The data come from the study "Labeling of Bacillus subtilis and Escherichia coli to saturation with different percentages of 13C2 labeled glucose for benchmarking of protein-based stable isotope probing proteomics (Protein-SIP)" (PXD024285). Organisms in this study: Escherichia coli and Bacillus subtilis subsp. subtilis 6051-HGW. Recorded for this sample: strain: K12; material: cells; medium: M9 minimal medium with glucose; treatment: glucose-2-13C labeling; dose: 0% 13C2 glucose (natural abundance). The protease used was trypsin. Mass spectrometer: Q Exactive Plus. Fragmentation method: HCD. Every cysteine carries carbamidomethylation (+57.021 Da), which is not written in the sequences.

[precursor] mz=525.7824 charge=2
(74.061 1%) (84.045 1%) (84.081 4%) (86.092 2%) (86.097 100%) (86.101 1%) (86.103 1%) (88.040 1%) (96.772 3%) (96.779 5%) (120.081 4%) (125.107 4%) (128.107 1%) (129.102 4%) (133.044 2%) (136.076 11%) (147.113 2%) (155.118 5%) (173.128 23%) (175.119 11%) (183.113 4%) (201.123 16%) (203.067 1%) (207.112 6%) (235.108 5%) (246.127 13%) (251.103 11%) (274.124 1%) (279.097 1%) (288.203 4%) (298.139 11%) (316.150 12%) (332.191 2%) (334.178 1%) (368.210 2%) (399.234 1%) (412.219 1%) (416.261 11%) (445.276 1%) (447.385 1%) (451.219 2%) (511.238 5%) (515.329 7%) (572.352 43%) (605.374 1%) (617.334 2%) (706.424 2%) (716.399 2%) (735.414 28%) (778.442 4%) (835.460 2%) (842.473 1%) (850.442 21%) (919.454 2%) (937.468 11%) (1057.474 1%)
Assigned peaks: y1 175.119, y2 288.203, y3 416.261, y4 515.329, y5 572.352, y6 735.414, y6^2 368.210, y7 850.442, y8 937.468, b2 201.123, b3 316.150, y3-NH3 399.234, y8-H2O 919.454, b2-H2O 183.113, b3-H2O 298.139, a2 173.128, int. SD 203.067, int. DY-CO 251.103, int. DY 279.097, imm Q-NH3 84.045, imm L/I 86.097, imm D 88.040, imm Y 136.076
Putative peptide: LSDYGVQLR (prob. 99%)
Modifications: none
Molecular formula: C46H75N13O15
Precursor mass error: -0.3 ppm
Share of listed intensity explained: 78%
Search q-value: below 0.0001
Source protein: Small ribosomal subunit protein uS4 (rpsD, P0A7W0)
Location: 48-56
Observed mass: 1049.550 Da
Order not fixed by the main ion series: none